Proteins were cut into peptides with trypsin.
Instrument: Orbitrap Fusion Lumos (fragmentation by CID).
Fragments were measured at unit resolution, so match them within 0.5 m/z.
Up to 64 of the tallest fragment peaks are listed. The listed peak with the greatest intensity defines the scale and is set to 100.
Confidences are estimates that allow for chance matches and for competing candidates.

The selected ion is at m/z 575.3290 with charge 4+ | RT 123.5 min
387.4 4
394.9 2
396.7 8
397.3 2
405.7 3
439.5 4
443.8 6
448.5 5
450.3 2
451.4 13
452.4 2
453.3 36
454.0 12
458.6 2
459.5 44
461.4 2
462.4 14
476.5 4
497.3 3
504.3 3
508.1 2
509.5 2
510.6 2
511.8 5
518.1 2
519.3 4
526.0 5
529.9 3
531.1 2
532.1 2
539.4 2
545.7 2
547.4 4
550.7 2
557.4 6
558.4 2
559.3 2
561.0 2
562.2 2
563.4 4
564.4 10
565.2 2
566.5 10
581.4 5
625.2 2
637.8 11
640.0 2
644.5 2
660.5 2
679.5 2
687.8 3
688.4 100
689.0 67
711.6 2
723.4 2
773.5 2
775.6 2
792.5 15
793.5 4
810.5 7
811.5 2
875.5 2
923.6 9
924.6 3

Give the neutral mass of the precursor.
Taking the proton mass 1.00728 off the m/z and then multiplying by 4 gives 2297.287 Da.

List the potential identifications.
#1 [TMTpro]-TIFGSIPDIFDVHTK[TMTpro] - 99%

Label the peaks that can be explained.
y(9)++ = 688.4, y(9)+++ = 459.5, b(5)-H2O = 792.5, b(6)++ = 462.4, y(1) = 451.4, b(6) = 923.6, b(5) = 810.5, b(5)-H2O M+1 = 793.5, b(2) = 519.3, b(5) M+1 = 811.5

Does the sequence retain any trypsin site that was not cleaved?
Zero missed sites.

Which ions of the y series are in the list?
y1 and y9.

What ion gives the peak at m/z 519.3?
The ion observed at m/z 519.3 is b(2). It represents the first 2 residues (TI), charge 1+.

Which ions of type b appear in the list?
b2, b5 and b6.